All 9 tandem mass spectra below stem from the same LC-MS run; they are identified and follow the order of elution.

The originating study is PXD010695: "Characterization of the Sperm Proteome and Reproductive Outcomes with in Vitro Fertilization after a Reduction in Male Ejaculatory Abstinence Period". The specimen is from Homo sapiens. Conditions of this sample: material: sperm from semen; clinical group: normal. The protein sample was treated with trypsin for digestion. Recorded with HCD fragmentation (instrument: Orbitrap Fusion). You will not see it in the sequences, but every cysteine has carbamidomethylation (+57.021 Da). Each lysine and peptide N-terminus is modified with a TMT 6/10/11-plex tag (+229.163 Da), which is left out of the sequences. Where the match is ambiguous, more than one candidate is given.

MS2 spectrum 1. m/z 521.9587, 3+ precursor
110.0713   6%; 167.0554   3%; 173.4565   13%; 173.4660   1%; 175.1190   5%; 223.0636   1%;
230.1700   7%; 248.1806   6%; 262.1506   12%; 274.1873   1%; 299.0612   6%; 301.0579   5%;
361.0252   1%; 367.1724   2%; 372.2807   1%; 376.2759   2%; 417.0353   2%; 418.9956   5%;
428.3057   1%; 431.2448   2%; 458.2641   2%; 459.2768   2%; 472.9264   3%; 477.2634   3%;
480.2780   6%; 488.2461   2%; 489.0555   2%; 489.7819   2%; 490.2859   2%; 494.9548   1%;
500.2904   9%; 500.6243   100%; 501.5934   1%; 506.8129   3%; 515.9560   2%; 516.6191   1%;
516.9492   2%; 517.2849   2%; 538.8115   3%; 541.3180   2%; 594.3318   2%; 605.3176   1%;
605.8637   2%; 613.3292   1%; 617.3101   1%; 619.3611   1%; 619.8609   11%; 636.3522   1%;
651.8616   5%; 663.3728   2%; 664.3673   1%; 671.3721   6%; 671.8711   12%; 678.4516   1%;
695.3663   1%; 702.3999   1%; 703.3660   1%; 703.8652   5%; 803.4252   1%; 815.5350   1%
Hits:
1. M(ox)LDKNPESR | probable, 90%
Ion assignments:
y1 175.12
cleaved tag 230.17
y2 262.15
y6++ 480.28
y4 488.25
b2 490.29
p-CH4SO+++ 500.62
p-H2O+++ 515.96
b5++ 538.81
b3-CH4SO 541.32
y8++ 594.33
b3 605.32
b7++ 651.86
b8++ 695.37

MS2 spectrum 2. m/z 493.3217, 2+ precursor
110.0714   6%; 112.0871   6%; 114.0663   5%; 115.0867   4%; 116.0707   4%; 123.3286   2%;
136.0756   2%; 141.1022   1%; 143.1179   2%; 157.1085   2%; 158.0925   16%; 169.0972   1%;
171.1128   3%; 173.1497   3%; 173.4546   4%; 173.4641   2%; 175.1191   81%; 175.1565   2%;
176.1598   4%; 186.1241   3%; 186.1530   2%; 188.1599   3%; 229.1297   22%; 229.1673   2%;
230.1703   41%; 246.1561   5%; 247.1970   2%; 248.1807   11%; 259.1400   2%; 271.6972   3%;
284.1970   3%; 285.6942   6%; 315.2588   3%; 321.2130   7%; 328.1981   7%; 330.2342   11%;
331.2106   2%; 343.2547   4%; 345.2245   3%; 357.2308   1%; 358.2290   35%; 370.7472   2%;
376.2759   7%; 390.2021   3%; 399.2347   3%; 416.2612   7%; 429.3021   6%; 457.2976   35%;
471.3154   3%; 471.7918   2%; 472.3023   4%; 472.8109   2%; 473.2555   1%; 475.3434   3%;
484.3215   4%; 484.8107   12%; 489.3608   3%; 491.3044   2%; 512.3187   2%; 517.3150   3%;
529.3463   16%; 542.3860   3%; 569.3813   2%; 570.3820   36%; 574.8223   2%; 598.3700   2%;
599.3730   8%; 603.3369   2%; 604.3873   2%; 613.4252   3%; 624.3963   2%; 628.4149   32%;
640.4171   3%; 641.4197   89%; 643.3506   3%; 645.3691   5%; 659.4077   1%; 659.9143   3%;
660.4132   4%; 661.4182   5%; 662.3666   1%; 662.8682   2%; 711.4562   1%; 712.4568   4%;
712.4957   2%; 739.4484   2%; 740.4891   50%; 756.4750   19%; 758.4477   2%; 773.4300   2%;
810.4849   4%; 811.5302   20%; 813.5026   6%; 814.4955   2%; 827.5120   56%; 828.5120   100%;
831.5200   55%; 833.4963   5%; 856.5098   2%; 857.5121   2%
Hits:
1. QVIAVAR | confident, 99%
Ion assignments:
imm R-NH3 112.09
internal AV-CO 143.12
y1-H2O 157.11
y1-NH3 158.09
internal AV 171.11
y1 175.12
y2-NH3 229.13
cleaved tag 230.17
y2 246.16
internal VIA 284.20
y3-NH3 328.20
a1 330.23
y3 345.22
b1 358.23
y4-NH3 399.23
y4 416.26
a2 429.30
b2 457.30
p-H2O++ 484.32
p-NH3++ 484.81
y5-NH3 512.32
y5 529.35
a3 542.39
b3 570.38
a4 613.43
b4-NH3 624.40
y6 628.41
b4 641.42
a5 712.50
b5 740.49
b6 811.53

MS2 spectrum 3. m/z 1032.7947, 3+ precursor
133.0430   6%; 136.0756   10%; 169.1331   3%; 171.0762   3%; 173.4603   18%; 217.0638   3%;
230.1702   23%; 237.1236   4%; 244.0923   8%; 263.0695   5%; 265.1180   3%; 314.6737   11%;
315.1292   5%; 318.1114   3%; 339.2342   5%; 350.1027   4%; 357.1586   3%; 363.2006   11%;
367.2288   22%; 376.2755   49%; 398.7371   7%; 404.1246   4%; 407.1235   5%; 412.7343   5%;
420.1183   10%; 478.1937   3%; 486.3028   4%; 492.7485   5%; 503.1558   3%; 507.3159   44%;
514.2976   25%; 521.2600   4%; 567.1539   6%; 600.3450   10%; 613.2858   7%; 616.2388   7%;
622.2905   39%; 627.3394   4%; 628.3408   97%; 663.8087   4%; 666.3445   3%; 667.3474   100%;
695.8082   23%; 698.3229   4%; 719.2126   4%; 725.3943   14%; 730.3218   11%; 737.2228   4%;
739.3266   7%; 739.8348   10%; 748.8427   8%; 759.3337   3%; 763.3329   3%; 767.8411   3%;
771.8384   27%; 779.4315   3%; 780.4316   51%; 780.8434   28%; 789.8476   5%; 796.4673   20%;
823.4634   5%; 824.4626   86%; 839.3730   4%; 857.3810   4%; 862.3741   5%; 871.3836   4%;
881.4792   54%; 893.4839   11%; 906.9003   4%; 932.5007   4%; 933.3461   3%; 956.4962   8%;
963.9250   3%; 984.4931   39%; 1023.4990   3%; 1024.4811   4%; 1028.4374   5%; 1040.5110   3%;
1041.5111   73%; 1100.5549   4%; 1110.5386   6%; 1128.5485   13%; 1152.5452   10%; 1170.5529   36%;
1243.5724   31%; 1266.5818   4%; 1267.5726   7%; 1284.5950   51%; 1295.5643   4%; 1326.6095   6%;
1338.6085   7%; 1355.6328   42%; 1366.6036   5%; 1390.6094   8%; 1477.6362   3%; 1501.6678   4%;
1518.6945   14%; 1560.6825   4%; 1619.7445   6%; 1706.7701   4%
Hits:
1. HFNPVCGSDM(ox)STYANECTLCMK | confident, 99%
Ion assignments:
imm C(cam) 133.04
imm Y 136.08
cleaved tag 230.17
internal TY-CO 237.12
internal NE 244.09
internal DM(ox) 263.07
internal TY 265.12
b3++ 314.67
internal ANE 315.13
a1 339.23
internal SDM(ox) 350.10
internal PVC 357.16
b4++ 363.20
b1 367.23
y1 376.28
internal NEC 404.12
internal GSDM(ox) 407.12
b5++ 412.73
internal CGSD 420.12
internal YANE 478.19
a2 486.30
b6++ 492.75
y2 507.32
b2 514.30
b7++ 521.26
a3 600.35
b9-H2O++ 613.29
internal PVCGSD 616.24
b9++ 622.29
b3 628.34
y3 667.35
b10++ 695.81
b4 725.39
b11-H2O++ 730.32
b11++ 739.33
b11++ isotope 739.83
y4 780.43
b12-H2O++ 780.84
b12++ 789.85
a5 796.47
b5 824.46
b13-H2O++ 862.37
b13++ 871.38
y5 881.48
b14++ 906.90
a6 956.50
b15++ 963.93
b6 984.49
b7-H2O 1023.50
b7-NH3 1024.48
b16++ 1028.44
b7 1041.51
a8 1100.55
b8-H2O 1110.54
b8 1128.55
y7-H2O 1152.55
y7 1170.55
b9 1243.57
y8-H2O 1266.58
y8-NH3 1267.57
y8 1284.60
b10-CH4SO 1326.61
y9-NH3 1338.61
y9 1355.63
b10 1390.61
b11 1477.64
y10-NH3 1501.67
y10 1518.69
b12-H2O 1560.68
y11 1619.74
y12 1706.77

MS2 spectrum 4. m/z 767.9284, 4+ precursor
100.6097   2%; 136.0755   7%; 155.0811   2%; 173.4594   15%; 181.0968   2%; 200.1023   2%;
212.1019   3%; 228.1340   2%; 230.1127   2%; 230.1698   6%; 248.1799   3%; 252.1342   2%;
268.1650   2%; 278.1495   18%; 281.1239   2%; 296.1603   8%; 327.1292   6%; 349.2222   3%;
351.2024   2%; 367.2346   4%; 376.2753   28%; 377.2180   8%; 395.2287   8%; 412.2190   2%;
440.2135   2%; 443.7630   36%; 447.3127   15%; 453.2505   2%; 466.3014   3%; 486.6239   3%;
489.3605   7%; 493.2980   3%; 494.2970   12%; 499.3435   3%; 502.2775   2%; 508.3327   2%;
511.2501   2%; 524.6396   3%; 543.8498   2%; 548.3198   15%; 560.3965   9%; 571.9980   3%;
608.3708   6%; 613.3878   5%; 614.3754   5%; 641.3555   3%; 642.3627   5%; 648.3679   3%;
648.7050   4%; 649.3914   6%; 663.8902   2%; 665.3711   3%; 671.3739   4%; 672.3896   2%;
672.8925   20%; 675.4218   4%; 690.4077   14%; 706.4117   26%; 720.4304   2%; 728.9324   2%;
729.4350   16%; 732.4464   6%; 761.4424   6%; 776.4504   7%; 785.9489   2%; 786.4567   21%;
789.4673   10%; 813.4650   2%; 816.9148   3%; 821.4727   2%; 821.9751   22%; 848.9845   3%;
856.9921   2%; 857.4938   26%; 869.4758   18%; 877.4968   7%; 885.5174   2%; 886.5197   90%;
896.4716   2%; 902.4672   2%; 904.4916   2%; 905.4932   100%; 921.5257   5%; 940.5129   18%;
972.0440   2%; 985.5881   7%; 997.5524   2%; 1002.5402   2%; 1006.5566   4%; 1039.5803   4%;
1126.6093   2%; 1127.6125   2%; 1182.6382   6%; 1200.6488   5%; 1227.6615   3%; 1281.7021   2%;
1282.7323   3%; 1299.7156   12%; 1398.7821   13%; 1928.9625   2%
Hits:
1. DKVLTAEELNAAQTSVAYGCIK | confident, 99%
Ion assignments:
imm Y 136.08
cleaved tag 230.17
y1 376.28
y2 489.36
b5++ 508.33
b6++ 543.85
b7++ 608.37
y3 649.39
b8-H2O++ 663.89
b8++ 672.89
y4 706.41
b9-H2O++ 720.43
b9++ 729.44
b10++ 786.46
b11-NH3++ 813.47
b11++ 821.98
b12-NH3++ 848.98
b12++ 857.49
y5 869.48
b13++ 921.53
y6 940.51
b14++ 972.04
b15-H2O++ 1006.56
y7 1039.58
y8 1126.61
y8 isotope 1127.61
y9 1227.66

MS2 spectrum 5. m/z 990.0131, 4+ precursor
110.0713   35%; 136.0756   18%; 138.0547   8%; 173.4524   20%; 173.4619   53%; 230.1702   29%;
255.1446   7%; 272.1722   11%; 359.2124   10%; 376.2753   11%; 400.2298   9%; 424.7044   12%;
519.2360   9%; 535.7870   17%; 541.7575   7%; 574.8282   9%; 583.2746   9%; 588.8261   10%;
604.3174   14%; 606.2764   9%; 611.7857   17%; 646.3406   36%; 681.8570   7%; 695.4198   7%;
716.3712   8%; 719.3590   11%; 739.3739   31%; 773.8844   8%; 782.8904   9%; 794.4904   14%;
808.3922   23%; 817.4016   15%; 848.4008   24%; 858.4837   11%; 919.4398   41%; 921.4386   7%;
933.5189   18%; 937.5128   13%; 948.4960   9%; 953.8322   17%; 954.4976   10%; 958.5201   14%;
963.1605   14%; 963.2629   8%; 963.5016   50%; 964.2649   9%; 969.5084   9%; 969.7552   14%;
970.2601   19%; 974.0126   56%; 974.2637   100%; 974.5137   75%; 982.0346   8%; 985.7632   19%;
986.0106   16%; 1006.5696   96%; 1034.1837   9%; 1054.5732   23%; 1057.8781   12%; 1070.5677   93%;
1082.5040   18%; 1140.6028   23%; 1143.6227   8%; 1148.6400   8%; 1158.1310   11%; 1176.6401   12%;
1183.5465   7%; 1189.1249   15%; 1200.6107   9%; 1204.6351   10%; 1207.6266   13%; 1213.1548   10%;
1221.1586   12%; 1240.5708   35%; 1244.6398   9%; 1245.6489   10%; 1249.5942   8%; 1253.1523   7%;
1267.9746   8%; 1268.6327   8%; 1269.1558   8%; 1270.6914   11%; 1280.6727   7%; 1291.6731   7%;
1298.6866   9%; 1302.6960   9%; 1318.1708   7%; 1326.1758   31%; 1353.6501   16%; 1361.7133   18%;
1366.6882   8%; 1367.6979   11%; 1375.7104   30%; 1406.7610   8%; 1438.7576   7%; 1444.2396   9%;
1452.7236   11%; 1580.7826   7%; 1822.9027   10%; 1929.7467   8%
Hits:
1. ESCLEAYTGIVQGLKGDQENVHPDVM(ox)LVQPR | confident, 99%
Ion assignments:
imm H 110.07
imm Y 136.08
cleaved tag 230.17
y2-NH3 255.14
y2 272.17
b1 359.21
y3 400.23
y9++ 535.79
y10++ 604.32
b3 606.28
y6-CH4SO 695.42
b4 719.36
y7-CH4SO 794.49
b5 848.40
y7 858.48
b6 919.44
b22+++ 963.16
p-CH4SO++++ 974.01
p-CH4SO++++ isotope 974.26
p-CH4SO++++ 2nd isotope 974.51
p-NH3++++ 985.76
p-NH3++++ isotope 986.01
y9-CH4SO 1006.57
b15++ 1054.57
y9 1070.57
b7 1082.50
b17++ 1140.60
y10-CH4SO 1143.62
b8 1183.55
y19++ 1189.12
b18++ 1204.64
y10 1207.63
y20-CH4SO++ 1221.16
b9 1240.57
y20-NH3++ 1244.64
y20++ 1253.15
b19++ 1269.16
y21-CH4SO++ 1270.69
y21++ 1302.70
b20++ 1326.18
b10 1353.65
b21++ 1375.71
b22++ 1444.24
b11 1452.72
b12 1580.78

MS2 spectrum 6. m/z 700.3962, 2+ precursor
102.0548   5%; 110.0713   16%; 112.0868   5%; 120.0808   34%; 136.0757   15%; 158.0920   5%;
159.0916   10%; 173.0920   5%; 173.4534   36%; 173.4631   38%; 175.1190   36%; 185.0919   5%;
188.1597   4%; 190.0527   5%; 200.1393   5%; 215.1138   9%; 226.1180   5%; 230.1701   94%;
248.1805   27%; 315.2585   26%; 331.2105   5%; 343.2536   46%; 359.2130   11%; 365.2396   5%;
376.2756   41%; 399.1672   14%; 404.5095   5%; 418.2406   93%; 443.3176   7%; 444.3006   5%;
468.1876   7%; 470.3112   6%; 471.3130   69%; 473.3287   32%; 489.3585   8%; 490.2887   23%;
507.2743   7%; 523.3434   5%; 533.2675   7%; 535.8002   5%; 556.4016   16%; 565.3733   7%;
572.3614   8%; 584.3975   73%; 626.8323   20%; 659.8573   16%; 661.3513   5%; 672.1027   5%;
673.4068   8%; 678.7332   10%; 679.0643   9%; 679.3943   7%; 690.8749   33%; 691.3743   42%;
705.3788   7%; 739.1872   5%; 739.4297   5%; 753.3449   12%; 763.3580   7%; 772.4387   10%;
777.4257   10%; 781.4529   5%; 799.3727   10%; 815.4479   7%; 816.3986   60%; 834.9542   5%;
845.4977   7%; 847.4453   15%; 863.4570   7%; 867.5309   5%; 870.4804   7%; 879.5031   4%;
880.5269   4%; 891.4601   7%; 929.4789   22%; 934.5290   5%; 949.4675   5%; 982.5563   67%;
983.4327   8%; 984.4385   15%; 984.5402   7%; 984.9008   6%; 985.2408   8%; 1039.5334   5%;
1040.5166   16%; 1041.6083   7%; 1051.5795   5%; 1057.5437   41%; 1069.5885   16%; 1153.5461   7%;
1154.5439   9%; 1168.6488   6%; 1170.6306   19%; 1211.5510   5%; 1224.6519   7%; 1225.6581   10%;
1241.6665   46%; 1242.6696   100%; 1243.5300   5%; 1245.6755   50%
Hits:
1. IQLPWDSVGR | confident, 99%
Ion assignments:
imm R-NH3 112.09
y1-NH3 158.09
imm W 159.09
y1 175.12
y2-NH3 215.11
cleaved tag 230.17
a1 315.26
y3 331.21
b1 343.25
internal PWD 399.17
y4 418.24
a2 443.32
b2 471.31
y5 533.27
a3 556.40
b3 584.40
y7-NH3 799.37
y7 816.40
b5 867.53
y8 929.48
b6 982.56
y9-H2O 1039.53
y9-NH3 1040.52
b7-H2O 1051.58
y9 1057.54
b7 1069.59
b8 1168.65

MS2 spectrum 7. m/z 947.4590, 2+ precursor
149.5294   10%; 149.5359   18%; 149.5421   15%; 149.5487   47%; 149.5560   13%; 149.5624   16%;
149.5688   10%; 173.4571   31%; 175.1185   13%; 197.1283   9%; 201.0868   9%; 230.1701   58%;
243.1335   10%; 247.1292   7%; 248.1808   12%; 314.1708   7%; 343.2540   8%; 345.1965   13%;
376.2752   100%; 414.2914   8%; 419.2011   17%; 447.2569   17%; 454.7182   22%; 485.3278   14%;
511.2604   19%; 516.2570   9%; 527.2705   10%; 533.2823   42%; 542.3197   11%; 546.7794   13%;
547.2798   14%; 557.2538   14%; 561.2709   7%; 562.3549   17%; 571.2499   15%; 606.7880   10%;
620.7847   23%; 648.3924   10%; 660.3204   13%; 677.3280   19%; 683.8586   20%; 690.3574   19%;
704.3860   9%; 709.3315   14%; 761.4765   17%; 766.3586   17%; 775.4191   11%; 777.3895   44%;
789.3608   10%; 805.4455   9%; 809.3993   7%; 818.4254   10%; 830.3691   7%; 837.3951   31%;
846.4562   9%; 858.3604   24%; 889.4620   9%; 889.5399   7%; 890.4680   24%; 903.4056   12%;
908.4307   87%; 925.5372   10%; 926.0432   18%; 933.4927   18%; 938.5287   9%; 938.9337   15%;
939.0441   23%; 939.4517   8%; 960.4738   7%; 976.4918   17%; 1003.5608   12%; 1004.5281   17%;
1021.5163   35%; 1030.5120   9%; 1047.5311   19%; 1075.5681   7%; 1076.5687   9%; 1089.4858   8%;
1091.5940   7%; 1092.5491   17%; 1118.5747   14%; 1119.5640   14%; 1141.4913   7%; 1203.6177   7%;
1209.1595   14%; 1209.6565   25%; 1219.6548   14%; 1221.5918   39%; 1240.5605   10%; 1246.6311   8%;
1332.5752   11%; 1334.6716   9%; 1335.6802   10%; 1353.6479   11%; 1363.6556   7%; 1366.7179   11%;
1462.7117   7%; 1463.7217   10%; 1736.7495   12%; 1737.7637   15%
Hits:
1. DWEENWNEWK | probable, 90%
Ion assignments:
cleaved tag 230.17
b1 345.20
y1 376.28
y2 562.35
b3 660.32
y9-H2O++ 766.36
b4 789.36
y4 805.45
b5 903.41
b6 1089.49
b8 1332.58
y8 1363.66

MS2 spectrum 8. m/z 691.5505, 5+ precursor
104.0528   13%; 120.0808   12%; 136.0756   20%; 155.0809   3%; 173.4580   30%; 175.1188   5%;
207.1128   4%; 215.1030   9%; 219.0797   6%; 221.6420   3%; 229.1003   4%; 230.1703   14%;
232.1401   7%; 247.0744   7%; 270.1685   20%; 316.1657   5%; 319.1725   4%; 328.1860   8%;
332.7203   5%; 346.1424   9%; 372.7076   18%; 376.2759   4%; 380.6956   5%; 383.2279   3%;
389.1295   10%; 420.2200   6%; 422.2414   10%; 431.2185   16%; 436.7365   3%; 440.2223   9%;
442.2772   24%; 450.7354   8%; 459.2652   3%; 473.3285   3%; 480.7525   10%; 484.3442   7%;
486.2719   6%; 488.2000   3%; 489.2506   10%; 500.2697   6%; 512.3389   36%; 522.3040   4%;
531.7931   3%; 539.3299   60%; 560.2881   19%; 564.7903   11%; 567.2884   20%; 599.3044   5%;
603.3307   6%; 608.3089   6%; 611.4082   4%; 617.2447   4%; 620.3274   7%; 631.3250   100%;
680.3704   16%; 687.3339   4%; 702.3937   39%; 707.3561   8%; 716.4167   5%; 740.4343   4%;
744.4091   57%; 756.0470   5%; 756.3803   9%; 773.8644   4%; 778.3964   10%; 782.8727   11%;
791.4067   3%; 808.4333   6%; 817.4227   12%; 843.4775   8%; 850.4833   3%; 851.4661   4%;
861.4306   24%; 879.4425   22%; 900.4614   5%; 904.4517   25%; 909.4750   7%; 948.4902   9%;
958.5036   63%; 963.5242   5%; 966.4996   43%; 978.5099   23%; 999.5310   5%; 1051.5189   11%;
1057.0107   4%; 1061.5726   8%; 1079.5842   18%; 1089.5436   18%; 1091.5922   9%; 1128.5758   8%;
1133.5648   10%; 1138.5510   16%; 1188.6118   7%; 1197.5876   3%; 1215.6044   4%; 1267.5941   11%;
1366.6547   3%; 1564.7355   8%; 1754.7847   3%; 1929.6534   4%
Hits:
1. SGDAAIVDMVPGKPMCVESFSDYPPLGR | confident, 99%
Ion assignments:
imm M 104.05
imm F 120.08
imm Y 136.08
internal PG 155.08
y1 175.12
internal VD 215.10
internal DM-CO 219.08
y4++ 221.64
internal PM 229.10
cleaved tag 230.17
y2 232.14
internal DM 247.07
y5++ 270.17
internal IVD 328.19
internal VDM 346.14
internal PMC 389.13
y4 442.28
internal PMCV 488.20
b3 489.25
internal PGK 512.34
y5-NH3 522.30
y5 539.33
b4 560.29
a5 603.33
internal VPGK 611.41
internal PMCVE 617.24
b5 631.33
y6 702.39
a6 716.42
internal PGKPM 740.43
b6 744.41
y18+++ 756.05
y18+++ isotope 756.38
y7 817.42
b7 843.48
b13++ 850.48
internal PGKPMC 900.46
y8 904.45
b8 958.50
y9 1051.52
b9 1089.54
y18++ 1133.56
y10 1138.55
b10 1188.61
y11 1267.59
y12 1366.65
y15 1754.78

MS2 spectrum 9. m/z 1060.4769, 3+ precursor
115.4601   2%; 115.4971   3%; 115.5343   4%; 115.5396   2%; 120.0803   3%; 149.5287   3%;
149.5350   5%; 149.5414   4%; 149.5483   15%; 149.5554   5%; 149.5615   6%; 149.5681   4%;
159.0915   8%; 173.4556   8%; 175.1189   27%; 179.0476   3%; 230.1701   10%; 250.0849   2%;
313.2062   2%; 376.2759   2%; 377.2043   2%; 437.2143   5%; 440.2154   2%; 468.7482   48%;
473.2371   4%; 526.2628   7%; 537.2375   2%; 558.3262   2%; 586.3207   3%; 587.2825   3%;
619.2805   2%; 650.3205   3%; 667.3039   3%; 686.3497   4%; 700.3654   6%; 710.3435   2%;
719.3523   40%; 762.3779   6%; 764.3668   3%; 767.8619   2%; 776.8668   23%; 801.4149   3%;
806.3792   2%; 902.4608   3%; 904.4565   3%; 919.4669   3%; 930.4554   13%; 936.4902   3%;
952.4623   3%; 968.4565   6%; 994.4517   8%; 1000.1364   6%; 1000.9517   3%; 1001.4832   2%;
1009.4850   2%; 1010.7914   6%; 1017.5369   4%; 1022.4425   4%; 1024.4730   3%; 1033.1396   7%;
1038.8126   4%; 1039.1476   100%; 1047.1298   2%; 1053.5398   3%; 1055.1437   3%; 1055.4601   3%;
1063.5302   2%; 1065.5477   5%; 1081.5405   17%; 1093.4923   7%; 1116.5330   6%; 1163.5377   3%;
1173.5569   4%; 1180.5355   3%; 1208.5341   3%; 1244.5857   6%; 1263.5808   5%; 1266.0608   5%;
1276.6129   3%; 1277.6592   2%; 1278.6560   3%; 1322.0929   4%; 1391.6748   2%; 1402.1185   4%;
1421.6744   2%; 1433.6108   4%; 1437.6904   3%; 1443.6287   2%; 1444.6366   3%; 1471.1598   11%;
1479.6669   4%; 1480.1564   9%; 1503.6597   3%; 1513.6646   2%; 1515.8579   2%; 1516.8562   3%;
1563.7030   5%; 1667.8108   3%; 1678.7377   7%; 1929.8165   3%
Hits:
1. M(ox)CINTEWGAFGDDGSLEDIRTEFDR | confident, 99%
Ion assignments:
imm F 120.08
imm W 159.09
y1 175.12
cleaved tag 230.17
b1 377.20
y3 437.21
y7++ 468.75
b2-CH4SO 473.24
y8++ 526.26
b2 537.24
b3-CH4SO 586.32
b3 650.32
y5 667.30
b4-CH4SO 700.37
y12-H2O++ 710.34
y12++ 719.35
b4 764.37
y13-H2O++ 767.86
y13++ 776.87
b5-CH4SO 801.41
y6-NH3 806.38
y7-NH3 919.47
b6-CH4SO 930.46
y7 936.49
b6 994.45
p-CH4SO+++ 1039.15
y19++ 1093.49
b7-CH4SO 1116.53
y9-NH3 1163.54
b8-CH4SO 1173.56
b7 1180.54
y21++ 1208.53
b9-CH4SO 1244.59
y10-NH3 1276.61
y23++ 1322.09
y24++ 1402.12
y12 1437.69
b12-CH4SO 1563.70
b13-CH4SO 1678.74